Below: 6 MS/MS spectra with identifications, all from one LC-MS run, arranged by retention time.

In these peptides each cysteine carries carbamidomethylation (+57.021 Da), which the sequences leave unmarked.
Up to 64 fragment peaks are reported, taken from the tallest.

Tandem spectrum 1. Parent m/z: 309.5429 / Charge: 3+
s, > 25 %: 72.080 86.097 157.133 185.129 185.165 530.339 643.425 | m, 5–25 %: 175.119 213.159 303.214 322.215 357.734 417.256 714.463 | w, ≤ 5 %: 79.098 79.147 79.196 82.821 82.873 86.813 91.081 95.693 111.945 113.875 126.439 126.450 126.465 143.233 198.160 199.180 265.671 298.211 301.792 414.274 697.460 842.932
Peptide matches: {"VLALLNKR": 0.99}
Modifications: none
Error: -0.4 ppm
Matched intensity: 94%
Cleavages seen: 7 of 7
Taxon: Sordaria macrospora
Observed mass: 925.607 Da
Order not fixed by the main ion series: none
Interpreted peaks: {"72.080": "imm V", "86.097": "imm L/I", "157.133": "internal LA-CO", "175.119": "y1", "185.129": "internal LA", "185.165": "a2", "213.159": "b2", "265.671": "y4++", "298.211": "internal LAL", "303.214": "y2", "322.215": "y5++", "357.734": "y6++", "414.274": "y7++", "417.256": "y3", "530.339": "y4", "643.425": "y5", "714.463": "y6"}

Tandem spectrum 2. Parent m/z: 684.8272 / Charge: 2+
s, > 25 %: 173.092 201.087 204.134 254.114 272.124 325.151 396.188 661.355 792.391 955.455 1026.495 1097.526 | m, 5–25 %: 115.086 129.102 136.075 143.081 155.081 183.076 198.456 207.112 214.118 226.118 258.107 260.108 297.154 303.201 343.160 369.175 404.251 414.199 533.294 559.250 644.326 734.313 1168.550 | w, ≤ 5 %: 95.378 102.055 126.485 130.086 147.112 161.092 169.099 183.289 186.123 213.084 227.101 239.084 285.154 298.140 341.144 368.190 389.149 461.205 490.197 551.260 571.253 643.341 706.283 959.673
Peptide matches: {"EAAAAYMQETVGK": 0.99}
Modifications: none
Error: +0.5 ppm
Matched intensity: 85%
Cleavages seen: 11 of 12
Taxon: Sordaria macrospora
Observed mass: 1367.640 Da
Order not fixed by the main ion series: E1-A2
Interpreted peaks: {"102.055": "a1", "115.086": "internal AA-CO", "129.102": "y1-H2O", "130.086": "y1-NH3", "136.075": "imm Y", "143.081": "internal AA", "147.112": "y1", "173.092": "a2", "183.076": "b2-H2O", "186.123": "y2-H2O", "201.087": "b2", "204.134": "y2", "214.118": "internal AAA", "254.114": "b3-H2O", "258.107": "internal QE", "260.108": "internal MQ", "272.124": "b3", "285.154": "internal AAAA", "303.201": "y3", "325.151": "b4-H2O", "343.160": "b4", "389.149": "internal MQE", "396.188": "b5-H2O", "404.251": "y4", "414.199": "b5", "490.197": "internal MQET", "533.294": "y5", "559.250": "b6-H2O", "643.341": "y6-H2O", "644.326": "y6-NH3", "661.355": "y6", "792.391": "y7", "955.455": "y8", "1026.495": "y9", "1097.526": "y10", "1168.550": "y11"}

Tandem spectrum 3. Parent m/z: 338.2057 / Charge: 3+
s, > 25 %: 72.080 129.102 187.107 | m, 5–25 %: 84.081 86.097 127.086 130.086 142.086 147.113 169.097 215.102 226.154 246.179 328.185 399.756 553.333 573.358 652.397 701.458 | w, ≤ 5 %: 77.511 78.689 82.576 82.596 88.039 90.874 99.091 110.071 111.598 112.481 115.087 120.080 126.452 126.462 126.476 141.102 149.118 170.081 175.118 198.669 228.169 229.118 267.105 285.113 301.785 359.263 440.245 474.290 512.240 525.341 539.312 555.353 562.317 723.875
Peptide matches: {"DVPKVDLVK": 0.99}
Modifications: none
Error: -1.2 ppm
Matched intensity: 83%
Cleavages seen: 7 of 8
Taxon: Sordaria macrospora
Observed mass: 1011.595 Da
Order not fixed by the main ion series: D1-V2
Interpreted peaks: {"72.080": "imm V", "84.081": "imm K-NH3", "86.097": "imm L/I", "88.039": "a1", "129.102": "y1-H2O", "130.086": "y1-NH3", "147.113": "y1", "187.107": "a2", "215.102": "b2", "226.154": "internal PK", "228.169": "y2-H2O", "229.118": "internal DL", "246.179": "y2", "328.185": "internal VDL", "359.263": "y3", "399.756": "y7++", "440.245": "b4", "474.290": "y4", "539.312": "b5", "553.333": "internal PKVDL", "555.353": "y5-H2O", "573.358": "y5", "652.397": "internal PKVDLV", "701.458": "y6"}

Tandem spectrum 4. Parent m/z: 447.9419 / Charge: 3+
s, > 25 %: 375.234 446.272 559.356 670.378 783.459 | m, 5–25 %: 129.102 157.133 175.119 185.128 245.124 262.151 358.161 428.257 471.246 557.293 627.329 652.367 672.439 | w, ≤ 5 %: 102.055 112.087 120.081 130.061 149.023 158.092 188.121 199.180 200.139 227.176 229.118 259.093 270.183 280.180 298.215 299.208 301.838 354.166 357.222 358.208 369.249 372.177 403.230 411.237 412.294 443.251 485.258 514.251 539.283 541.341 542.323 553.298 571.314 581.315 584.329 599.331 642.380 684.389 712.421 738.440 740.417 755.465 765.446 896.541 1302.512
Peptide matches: {"AKVEELLLAISR": 0.99}
Modifications: none
Error: +0.8 ppm
Matched intensity: 89%
Cleavages seen: 9 of 11
Taxon: Sordaria macrospora
Observed mass: 1340.804 Da
Order not fixed by the main ion series: A1-K2
Interpreted peaks: {"102.055": "imm E", "112.087": "imm R-NH3", "157.133": "internal LA-CO", "158.092": "y1-NH3", "175.119": "y1", "185.128": "internal LA", "188.121": "y3++", "199.180": "internal LL-CO", "200.139": "b2", "227.176": "internal LL", "229.118": "internal VE", "245.124": "y2-NH3", "259.093": "internal EE", "262.151": "y2", "280.180": "y5++", "298.215": "internal LLA", "299.208": "b3", "354.166": "internal EEL-H2O", "357.222": "y3-H2O", "358.161": "internal VEE", "358.208": "y3-NH3", "372.177": "internal EEL", "375.234": "y3", "446.272": "y4", "471.246": "internal VEEL", "485.258": "internal EELL", "539.283": "b5-H2O", "541.341": "y5-H2O", "557.293": "b5", "559.356": "y5", "642.380": "a6", "652.367": "b6-H2O", "670.378": "b6", "672.439": "y6", "755.465": "a7", "765.446": "b7-H2O", "783.459": "b7", "896.541": "b8"}

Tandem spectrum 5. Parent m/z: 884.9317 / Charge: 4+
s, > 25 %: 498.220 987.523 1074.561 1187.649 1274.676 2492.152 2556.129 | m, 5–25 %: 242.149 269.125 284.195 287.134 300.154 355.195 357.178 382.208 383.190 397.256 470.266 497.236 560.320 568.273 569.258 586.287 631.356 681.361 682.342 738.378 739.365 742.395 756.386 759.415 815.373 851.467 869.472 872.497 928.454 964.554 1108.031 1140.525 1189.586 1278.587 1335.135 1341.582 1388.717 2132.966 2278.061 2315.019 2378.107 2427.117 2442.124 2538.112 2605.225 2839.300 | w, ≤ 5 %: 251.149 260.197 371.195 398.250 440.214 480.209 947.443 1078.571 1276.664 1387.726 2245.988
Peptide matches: {"QSALDALGLLNYGM[Oxidation]EHEGSM[Oxidation]LSISDLQAYHLK": 0.90}
Modifications: oxidation on M14 and oxidation on M20
Error: +0.4 ppm
Matched intensity: 68%
Cleavages seen: 15 of 31
Taxon: Sordaria macrospora
Observed mass: 3535.698 Da
Order not fixed by the main ion series: Q1-A3, L4-A6, L7-G8, L10-Y12, G13-L21, L31-K32
Interpreted peaks: {"242.149": "internal LQ", "251.149": "internal HL", "260.197": "y2", "269.125": "b3-H2O", "284.195": "internal LGL", "287.134": "b3", "300.154": "internal ALD", "357.178": "internal DLQ", "371.195": "internal ALDA", "382.208": "b4-H2O", "383.190": "b4-NH3", "397.256": "y3", "497.236": "b5-H2O", "498.220": "b5-NH3", "560.320": "y4", "568.273": "b6-H2O", "569.258": "b6-NH3", "586.287": "b6", "631.356": "y5", "681.361": "b7-H2O", "682.342": "b7-NH3", "738.378": "b8-H2O", "739.365": "b8-NH3", "742.395": "y6-NH3", "756.386": "b8", "759.415": "y6", "851.467": "b9-H2O", "869.472": "b9", "872.497": "y7", "964.554": "b10-H2O", "987.523": "y8", "1074.561": "y9", "1187.649": "y10", "1274.676": "y11", "2245.988": "b21-NH3", "2278.061": "y20", "2538.112": "y22-NH3"}

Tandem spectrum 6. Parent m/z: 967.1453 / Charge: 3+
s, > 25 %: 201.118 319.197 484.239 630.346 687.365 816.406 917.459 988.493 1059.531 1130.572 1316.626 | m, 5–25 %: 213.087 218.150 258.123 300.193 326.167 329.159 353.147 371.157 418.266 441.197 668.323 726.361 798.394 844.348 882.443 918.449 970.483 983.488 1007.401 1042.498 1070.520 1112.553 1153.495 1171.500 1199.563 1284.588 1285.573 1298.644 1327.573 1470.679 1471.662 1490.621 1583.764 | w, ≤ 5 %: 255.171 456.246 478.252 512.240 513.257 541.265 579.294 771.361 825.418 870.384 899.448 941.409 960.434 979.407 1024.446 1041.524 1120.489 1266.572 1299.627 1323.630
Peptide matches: {"SLVPDLDAGVSDATELWAAATEGPDVTAK": 0.90}
Modifications: none
Error: +0.2 ppm
Matched intensity: 58%
Cleavages seen: 13 of 28
Taxon: Sordaria macrospora
Observed mass: 2898.414 Da
Order not fixed by the main ion series: S1-V3, P4-E15, P24-D25, A28-K29
Interpreted peaks: {"218.150": "y2", "258.123": "internal WA", "300.193": "b3", "319.197": "y3", "329.159": "internal WAA", "418.266": "y4", "441.197": "internal PDLD", "630.346": "y6", "687.365": "y7", "798.394": "y8-H2O", "816.406": "y8", "899.448": "y9-H2O", "917.459": "y9", "970.483": "y10-H2O", "988.493": "y10", "1041.524": "y11-H2O", "1042.498": "y11-NH3", "1059.531": "y11", "1112.553": "y12-H2O", "1130.572": "y12", "1298.644": "y13-H2O", "1299.627": "y13-NH3", "1323.630": "b14-H2O", "1470.679": "b15", "1583.764": "b16"}
Probably mixed in: DPSAIPWSETGADYIVESTGVFTTTEK (3+), giving b2 213.087, b4 371.157, y4 478.252, b5 484.239, y5 579.294, b13 1327.573

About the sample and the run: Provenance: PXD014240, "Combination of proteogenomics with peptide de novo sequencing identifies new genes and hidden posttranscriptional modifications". In terms of species, the sample is from Sordaria macrospora. Experimental condition: strain: R19027 (wild type); genotype: wild type; genome: PRJNA391581; material: mycelium; time: 7 days; medium: BMM liquid medium; method: trypsin digestion, pH 8. Digest: trypsin.